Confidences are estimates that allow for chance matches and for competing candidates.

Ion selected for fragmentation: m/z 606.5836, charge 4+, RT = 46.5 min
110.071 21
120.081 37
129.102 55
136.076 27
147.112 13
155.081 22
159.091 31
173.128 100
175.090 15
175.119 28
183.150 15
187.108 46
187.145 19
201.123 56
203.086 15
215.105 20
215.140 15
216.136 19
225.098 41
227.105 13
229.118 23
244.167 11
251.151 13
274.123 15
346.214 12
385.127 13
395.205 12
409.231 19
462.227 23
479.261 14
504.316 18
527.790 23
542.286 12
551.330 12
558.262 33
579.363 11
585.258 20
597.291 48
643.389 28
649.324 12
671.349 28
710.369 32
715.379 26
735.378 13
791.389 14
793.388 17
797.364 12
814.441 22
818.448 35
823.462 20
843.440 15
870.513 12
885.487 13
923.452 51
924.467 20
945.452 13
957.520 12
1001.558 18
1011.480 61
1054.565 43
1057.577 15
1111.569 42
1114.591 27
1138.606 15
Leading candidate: VELHVHLDGAIKPETILYYGR
Reliability: highly likely, 90%
Modified residues: none; Molecular formula: C112H175N29O31; Monoisotopic mass: 2422.3009 Da; Bond coverage: 9 of 20; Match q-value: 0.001; Protein's organism: Bos taurus; Residues the ladder does not order: V1-E2, L3-H4, V5-H6, L7-K12, P13-E14, T15-I16, Y19-G20
Interpreted peaks:
- Imm-H, 110.071
- Imm-Y, 136.076
- y1, 175.119
- a2, 201.123
- b2, 229.118
- y3, 395.205
- b4, 479.261
- y4, 558.262
- y5, 671.349
- b6, 715.379
- y7, 885.487
- y9, 1111.569

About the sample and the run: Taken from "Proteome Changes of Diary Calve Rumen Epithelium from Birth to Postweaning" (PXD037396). Species of origin: Bos taurus. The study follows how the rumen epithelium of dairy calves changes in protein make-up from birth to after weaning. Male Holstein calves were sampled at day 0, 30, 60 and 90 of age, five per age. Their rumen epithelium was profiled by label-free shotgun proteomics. Rumen epithelium ground in liquid nitrogen, lysed in urea buffer, reduced, alkylated, acetone precipitated, trypsin digested and C18 desalted. Label-free nanoLC-MS/MS on a C18 column with a Q Exactive HF, data-dependent top-40 HCD. Experimental condition: strain: Holstein; material: rumen epithelium. The protein sample was treated with trypsin for digestion. Fragmentation: HCD; instrument: Q Exactive HF.